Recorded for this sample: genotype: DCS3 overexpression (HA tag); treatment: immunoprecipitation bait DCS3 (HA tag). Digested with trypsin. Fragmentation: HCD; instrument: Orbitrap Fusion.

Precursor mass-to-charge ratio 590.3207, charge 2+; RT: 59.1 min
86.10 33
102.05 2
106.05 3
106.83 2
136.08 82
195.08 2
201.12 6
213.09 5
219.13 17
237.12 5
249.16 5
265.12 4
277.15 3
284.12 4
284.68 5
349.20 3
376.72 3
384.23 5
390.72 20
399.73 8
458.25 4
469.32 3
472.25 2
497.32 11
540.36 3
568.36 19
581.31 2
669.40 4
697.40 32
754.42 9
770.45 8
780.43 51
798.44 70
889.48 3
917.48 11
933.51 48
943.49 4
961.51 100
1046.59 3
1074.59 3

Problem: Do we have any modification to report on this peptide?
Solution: No.

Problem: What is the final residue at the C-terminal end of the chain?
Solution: S, that is, serine.

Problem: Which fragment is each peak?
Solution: 106.05 y1 +S; 219.13 y2 +L; 384.23 b3 +RVQ; 497.32 b4 +L; 568.36 b5 +A; 284.68 b5^2; 697.40 b6 +E; 349.20 b6^2; 798.44 b7 +T; 399.73 b7^2; 961.51 b8 +Y; 1074.59 b9 +L; 201.12 y2-H2O; 780.43 b7-H2O; 390.72 b7-H2O^2; 943.49 b8-H2O; 472.25 b8-H2O^2; 469.32 a4; 540.36 a5; 669.40 a6; 770.45 a7; 933.51 a8; 1046.59 a9; 581.31 prec-H2O^2; 237.12 int(TY-CO); 249.16 int(YL-CO); 265.12 int(TY); 277.15 int(YL); 86.10 imm L/I; 102.05 imm E; 136.08 imm Y

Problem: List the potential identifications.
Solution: {"RVQLAETYLS": "99%"}